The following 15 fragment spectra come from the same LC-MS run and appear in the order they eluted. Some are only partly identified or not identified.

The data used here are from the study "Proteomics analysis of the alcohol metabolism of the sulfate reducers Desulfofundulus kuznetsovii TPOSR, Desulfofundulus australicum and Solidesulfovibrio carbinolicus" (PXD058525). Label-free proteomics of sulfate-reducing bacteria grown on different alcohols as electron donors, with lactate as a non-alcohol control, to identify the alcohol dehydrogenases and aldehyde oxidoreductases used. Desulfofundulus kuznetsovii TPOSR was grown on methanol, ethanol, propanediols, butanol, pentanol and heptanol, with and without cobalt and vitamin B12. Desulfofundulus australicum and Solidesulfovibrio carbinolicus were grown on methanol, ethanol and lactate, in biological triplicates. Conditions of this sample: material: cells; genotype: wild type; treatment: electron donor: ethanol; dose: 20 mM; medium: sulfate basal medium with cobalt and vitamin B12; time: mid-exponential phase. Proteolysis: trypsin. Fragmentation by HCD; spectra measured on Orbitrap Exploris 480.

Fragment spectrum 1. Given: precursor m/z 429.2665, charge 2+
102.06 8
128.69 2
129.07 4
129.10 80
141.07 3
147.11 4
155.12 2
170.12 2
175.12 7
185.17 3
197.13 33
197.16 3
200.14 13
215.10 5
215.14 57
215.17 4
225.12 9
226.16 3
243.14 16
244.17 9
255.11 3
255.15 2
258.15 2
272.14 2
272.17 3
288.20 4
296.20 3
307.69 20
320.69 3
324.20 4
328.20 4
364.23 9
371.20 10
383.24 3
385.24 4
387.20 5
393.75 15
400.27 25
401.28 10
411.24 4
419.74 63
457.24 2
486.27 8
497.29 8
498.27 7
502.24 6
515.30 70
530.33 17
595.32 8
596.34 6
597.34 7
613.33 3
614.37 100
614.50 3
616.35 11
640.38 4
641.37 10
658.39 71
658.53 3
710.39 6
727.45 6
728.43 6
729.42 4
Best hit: AKQELIR, 95%
Protein: RNA polymerase sigma factor SigA (sigA, A0A4P6I173)
Fragment annotation: {"102.06": "E immonium", "175.12": "y1", "200.14": "b2", "288.20": "y2", "320.69": "y5-H2O(2+)", "328.20": "b3", "385.24": "y6-NH3(2+)", "393.75": "y6(2+)", "401.28": "y3", "457.24": "b4", "530.33": "y4", "640.38": "y5-H2O", "641.37": "y5-NH3", "658.39": "y5"}

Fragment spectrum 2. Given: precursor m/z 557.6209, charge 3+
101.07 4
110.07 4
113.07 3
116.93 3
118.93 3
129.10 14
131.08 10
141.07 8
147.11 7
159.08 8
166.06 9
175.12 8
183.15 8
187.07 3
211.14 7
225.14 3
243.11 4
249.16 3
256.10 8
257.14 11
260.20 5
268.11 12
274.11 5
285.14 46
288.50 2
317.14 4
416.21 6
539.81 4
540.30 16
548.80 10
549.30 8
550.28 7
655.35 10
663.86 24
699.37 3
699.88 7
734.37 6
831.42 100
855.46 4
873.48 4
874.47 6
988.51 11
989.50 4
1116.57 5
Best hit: unassigned

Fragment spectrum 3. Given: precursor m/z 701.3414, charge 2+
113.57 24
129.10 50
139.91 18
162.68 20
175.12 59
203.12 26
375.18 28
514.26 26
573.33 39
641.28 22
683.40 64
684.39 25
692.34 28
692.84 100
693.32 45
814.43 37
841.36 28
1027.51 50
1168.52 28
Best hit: SMRHEAETWVR, 70%
Fragment annotation: {"175.12": "y1", "375.18": "b3", "514.26": "y8(2+)", "641.28": "b5", "692.34": "parent-H2O(2+)", "692.84": "parent-NH3(2+)", "841.36": "b7", "1027.51": "y8"}

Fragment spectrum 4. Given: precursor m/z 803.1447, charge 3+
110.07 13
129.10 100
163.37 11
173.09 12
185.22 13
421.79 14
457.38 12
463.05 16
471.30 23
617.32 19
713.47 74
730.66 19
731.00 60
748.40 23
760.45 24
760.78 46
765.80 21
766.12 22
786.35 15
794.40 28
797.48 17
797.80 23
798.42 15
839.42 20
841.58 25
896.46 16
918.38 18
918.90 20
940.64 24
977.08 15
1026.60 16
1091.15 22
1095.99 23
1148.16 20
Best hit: INQTLVRIDEEGVVKPLRVTK, 60%
Fragment annotation: {"129.10": "y1-H2O", "713.47": "y6", "797.48": "parent-NH3(3+)", "841.58": "y7", "940.64": "y8", "1026.60": "y18(2+)"}

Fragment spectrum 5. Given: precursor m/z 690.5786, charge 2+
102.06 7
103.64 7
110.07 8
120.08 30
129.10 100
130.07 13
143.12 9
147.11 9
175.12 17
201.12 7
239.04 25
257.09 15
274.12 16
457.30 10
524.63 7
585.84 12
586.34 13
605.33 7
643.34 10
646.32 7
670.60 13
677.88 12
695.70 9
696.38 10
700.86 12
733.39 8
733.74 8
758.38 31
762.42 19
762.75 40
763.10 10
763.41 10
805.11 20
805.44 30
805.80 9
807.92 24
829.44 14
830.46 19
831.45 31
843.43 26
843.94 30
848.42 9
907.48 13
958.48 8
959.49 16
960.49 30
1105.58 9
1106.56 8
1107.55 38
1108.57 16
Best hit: unidentified

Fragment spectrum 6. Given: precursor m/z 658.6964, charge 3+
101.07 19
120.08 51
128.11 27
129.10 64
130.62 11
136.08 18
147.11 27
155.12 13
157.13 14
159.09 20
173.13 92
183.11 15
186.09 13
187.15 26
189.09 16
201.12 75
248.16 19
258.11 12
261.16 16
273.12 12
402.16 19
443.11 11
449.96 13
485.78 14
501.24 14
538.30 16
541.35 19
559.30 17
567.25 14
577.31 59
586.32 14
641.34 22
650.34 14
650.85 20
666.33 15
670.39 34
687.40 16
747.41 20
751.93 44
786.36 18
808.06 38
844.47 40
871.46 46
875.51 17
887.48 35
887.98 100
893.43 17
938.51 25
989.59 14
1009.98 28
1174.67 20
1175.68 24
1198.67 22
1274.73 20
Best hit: VTSGQEVVDAIKAVPTMTK, 90%
Protein: Peptidyl-prolyl cis-trans isomerase (C3Y92_08645, A0A4P6I0N0)
Fragment annotation: {"101.07": "Q immonium", "129.10": "y1-H2O", "147.11": "y1", "173.13": "a2", "183.11": "b2-H2O", "201.12": "b2", "248.16": "y2", "273.12": "internal SGQ", "402.16": "internal SGQE", "559.30": "y5-H2O", "577.31": "y5", "641.34": "b13-NH3(2+)", "747.41": "y7", "875.51": "y8", "887.48": "y17(2+)", "1174.67": "y11", "1175.68": "y11 isotope"}

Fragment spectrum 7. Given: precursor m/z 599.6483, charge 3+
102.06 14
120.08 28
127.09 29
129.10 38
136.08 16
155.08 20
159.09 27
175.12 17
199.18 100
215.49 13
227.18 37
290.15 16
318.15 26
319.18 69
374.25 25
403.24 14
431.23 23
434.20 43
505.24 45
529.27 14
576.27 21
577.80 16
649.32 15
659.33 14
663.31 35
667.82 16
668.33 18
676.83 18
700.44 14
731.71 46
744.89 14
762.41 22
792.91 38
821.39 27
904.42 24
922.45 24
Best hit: unidentified

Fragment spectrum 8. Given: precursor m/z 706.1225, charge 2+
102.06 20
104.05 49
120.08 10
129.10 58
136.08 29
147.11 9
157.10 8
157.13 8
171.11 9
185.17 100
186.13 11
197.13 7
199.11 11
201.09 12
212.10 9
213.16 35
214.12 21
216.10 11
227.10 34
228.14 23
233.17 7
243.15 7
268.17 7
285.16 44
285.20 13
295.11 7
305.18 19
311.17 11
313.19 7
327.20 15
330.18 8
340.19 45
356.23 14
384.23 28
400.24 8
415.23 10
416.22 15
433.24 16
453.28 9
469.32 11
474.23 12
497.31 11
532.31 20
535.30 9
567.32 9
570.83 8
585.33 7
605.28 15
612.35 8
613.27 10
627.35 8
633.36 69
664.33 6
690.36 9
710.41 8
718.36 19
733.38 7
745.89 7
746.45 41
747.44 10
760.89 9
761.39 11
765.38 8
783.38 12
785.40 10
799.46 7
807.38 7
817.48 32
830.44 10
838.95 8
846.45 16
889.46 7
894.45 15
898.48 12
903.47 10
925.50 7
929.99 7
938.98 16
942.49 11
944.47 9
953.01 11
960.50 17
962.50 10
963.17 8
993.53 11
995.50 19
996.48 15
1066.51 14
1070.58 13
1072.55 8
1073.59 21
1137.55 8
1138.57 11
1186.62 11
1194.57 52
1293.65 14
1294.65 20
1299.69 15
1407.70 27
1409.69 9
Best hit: not identified
Seems to contain ions of: IVGGVAVINVGAATETEMKEK (3+), giving y1 147.11, b2 213.16, b4 327.20, y5 664.33, y6 765.38, y9 1066.51, y10 1137.55, y11 1194.57

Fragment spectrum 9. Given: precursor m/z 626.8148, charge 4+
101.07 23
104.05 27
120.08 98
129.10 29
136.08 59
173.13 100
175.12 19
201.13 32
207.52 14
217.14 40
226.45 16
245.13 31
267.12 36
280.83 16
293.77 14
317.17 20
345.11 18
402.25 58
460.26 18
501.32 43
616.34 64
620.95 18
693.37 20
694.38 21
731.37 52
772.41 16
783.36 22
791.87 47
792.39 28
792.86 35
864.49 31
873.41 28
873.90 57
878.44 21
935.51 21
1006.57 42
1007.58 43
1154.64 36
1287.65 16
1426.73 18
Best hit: TVNDDVKKLFDMGYFDDVQVR, 90%
Protein: Outer membrane protein assembly factor BamA (bamA, A0A4P6HHS7)
Fragment annotation: {"101.07": "Q immonium", "104.05": "M immonium", "120.08": "F immonium", "136.08": "Y immonium", "173.13": "a2", "175.12": "y1", "201.13": "b2", "345.11": "internal NDD", "402.25": "y3", "501.32": "y4", "616.34": "y5", "731.37": "y6", "878.44": "y7"}

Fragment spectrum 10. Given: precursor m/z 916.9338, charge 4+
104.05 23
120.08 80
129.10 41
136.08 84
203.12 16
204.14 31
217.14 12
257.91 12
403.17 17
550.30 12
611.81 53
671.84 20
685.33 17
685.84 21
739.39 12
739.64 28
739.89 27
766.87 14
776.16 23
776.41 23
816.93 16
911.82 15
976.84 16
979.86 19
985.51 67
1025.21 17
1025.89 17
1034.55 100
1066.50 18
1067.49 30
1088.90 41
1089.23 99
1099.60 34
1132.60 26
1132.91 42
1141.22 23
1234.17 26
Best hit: not identified

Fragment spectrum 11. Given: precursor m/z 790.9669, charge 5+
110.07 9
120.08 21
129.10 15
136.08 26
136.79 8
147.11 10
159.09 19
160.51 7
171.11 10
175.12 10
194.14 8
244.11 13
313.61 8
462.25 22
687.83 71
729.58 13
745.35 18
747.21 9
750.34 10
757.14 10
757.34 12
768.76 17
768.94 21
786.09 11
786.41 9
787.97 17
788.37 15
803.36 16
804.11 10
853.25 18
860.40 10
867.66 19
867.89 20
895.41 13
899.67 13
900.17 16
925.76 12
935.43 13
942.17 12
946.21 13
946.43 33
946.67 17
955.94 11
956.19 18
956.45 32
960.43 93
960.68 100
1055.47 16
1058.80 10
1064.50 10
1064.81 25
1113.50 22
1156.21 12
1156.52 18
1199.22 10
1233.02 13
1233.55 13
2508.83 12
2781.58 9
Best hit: no reliable match

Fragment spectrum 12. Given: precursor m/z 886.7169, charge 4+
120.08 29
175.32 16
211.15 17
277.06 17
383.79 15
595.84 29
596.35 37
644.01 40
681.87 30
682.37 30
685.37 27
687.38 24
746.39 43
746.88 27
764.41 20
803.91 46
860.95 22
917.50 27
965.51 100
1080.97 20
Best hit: VTSAPGEHTVFDIFLPLLDEGDAPAAVPRPAANR, 60%
Fragment annotation: {"120.08": "F immonium", "211.15": "internal LP", "595.84": "y12(2+)", "596.35": "y12(2+) isotope", "644.01": "y19(3+)", "681.87": "y14(2+)", "682.37": "y14(2+) isotope", "746.39": "y15(2+)", "764.41": "y7-NH3", "803.91": "y16(2+)", "965.51": "y19(2+)"}

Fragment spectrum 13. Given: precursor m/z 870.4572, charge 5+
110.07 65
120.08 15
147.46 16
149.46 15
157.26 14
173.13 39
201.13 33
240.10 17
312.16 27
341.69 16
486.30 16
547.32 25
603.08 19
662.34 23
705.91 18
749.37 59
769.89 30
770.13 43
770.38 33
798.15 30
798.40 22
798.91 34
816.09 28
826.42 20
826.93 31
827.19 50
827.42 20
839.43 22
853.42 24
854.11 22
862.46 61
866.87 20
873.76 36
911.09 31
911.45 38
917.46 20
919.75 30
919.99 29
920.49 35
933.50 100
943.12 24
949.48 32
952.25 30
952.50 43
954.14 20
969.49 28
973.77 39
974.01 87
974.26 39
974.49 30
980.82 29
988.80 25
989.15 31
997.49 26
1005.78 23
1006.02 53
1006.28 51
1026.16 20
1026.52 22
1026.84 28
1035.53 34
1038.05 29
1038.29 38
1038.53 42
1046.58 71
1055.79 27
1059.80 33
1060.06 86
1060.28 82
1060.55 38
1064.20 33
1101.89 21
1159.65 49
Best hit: ISEQSEALLQEAARHAAEFGRAEVDTEHLLLALSDSDVVK, 90%
Protein: Clp protease ClpC (C3Y92_06035, A0A4P6HI48)
Fragment annotation: {"110.07": "H immonium", "120.08": "F immonium", "173.13": "y3(2+)", "201.13": "b2", "312.16": "b3-H2O", "547.32": "y5", "662.34": "y6", "749.37": "y7", "862.46": "y8", "933.50": "y9", "1026.16": "b28(3+)", "1046.58": "y10", "1159.65": "y11"}

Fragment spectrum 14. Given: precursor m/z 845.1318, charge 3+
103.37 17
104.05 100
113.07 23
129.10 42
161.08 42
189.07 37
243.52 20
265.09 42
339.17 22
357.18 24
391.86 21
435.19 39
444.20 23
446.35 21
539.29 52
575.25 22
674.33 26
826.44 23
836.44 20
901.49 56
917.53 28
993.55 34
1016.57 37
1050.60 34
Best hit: unknown

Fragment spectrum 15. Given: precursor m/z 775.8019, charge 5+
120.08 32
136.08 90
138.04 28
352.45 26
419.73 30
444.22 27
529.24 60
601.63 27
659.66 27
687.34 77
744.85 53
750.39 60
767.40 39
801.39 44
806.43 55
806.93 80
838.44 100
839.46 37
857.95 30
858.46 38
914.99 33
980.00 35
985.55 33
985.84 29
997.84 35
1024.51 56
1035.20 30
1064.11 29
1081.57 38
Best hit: RDAADPFIGKAVEQLYDSALLLDGYLSDPHQMVAR, 60%
Fragment annotation: {"120.08": "F immonium", "136.08": "Y immonium", "419.73": "y7(2+)", "529.24": "b5", "659.66": "b18(3+)", "687.34": "y12(2+)", "744.85": "y13(2+)", "801.39": "y14(2+)", "806.43": "b15(2+)", "806.93": "b15(2+) isotope", "838.44": "y7", "980.00": "b18-H2O(2+)", "1024.51": "b19(2+)"}